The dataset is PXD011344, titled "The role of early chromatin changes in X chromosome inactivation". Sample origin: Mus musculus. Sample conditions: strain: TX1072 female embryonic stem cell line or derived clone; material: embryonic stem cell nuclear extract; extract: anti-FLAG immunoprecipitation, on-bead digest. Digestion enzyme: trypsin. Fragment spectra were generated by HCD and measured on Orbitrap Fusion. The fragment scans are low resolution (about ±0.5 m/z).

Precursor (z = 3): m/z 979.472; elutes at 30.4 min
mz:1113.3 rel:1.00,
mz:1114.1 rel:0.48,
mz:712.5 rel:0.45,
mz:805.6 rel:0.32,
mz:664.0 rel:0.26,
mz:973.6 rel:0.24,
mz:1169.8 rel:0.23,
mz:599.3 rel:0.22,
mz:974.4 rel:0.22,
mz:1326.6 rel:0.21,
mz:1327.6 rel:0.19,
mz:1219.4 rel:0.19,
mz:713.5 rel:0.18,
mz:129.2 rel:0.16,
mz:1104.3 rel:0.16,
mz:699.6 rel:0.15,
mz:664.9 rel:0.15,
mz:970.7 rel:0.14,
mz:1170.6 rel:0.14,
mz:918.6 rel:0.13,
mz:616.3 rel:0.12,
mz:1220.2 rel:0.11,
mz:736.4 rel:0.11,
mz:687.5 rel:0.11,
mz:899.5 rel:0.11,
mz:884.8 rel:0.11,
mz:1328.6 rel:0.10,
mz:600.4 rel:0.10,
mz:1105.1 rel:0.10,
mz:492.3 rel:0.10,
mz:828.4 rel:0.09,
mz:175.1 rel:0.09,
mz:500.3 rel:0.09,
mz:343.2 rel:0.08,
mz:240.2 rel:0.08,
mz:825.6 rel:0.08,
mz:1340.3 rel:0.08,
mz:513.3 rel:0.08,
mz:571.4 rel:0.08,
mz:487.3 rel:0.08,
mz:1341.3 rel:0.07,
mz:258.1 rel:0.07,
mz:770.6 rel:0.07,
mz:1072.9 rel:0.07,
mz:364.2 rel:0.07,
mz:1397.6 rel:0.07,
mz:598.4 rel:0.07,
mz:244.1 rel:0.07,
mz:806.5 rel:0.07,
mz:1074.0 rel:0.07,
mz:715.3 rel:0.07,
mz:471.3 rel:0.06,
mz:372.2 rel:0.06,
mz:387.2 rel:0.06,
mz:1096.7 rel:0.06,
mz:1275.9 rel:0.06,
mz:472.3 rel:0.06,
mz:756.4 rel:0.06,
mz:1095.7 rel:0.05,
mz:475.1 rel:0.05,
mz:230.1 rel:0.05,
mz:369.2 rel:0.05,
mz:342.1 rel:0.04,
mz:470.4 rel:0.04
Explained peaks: 1113.3: y20++, 712.5: b6, 805.6: y15++, 664.0: y12++, 973.6: precursor-H2O+++, 1169.8: y21++, 599.3: b5, 1326.6: y12, 1219.4: y22++, 713.5: b6 M+1, 1104.3: y20-H2O++, 699.6: y13++, 600.4: b5 M+1, 175.1: y1, 500.3: b4, 240.2: b2-H2O, 1340.3: y24++, 513.3: y5, 571.4: a5, 258.1: b2, 770.6: b13++, 1397.6: y13, 387.2: b3, 756.4: y7, 230.1: a2
Best candidate: KEEIVIPFNKEPDAPENTENEGSGHR [very high, 99%]
Molecular formula: C125H194N36O46 | Monoisotopic mass: 2935.3948 Da | Backbone bonds with an ion: 11 of 25 | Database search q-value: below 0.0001 | Protein match: Uncharacterized protein C9orf85 homolog (Q9CQ90) | Neutral mass: 2935.394 Da | Order taken from the database: K1-E2, P7-E11, P12-D13, P15-E19, N20-E21, G22-H25